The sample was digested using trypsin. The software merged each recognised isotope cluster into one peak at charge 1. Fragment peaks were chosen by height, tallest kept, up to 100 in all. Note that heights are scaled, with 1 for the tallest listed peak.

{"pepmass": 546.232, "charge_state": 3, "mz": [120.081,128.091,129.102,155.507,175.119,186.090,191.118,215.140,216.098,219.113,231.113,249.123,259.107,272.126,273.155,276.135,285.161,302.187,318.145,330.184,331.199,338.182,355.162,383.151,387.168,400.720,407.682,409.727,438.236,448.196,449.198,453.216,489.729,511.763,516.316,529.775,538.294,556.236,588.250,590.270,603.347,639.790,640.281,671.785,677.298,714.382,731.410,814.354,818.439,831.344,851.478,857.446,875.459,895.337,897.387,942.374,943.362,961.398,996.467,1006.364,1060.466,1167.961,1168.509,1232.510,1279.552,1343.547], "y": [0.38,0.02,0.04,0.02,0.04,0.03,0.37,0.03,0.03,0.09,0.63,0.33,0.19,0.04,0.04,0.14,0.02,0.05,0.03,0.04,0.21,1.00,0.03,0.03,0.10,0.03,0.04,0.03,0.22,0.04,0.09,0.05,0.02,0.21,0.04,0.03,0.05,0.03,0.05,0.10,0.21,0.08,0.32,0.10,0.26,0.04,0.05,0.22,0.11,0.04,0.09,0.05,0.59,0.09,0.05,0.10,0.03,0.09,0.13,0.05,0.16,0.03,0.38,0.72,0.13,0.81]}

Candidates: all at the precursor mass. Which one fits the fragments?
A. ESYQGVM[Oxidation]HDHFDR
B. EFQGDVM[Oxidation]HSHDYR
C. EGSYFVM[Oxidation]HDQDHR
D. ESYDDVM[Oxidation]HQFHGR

B.

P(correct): 99%
Identified fragments: 120.081 immonium F; 175.119 y1; 249.123 a2; 259.107 b2-H2O; 272.126 int. GDV; 276.135 int. FQ; 338.182 y2; 387.168 b3-H2O; 407.682 y6^2+; 453.216 y3; 588.250 y9^2+; 590.270 y4; 671.785 y11-H2O^2+; 677.298 y5; 814.354 y6; 942.374 b8-H2O; 943.362 b8-NH3; 961.398 y7; 996.467 y8-CH4SO; 1060.466 y8; 1168.509 y10-CH4SO; 1232.510 y10; 1343.547 y11-NH3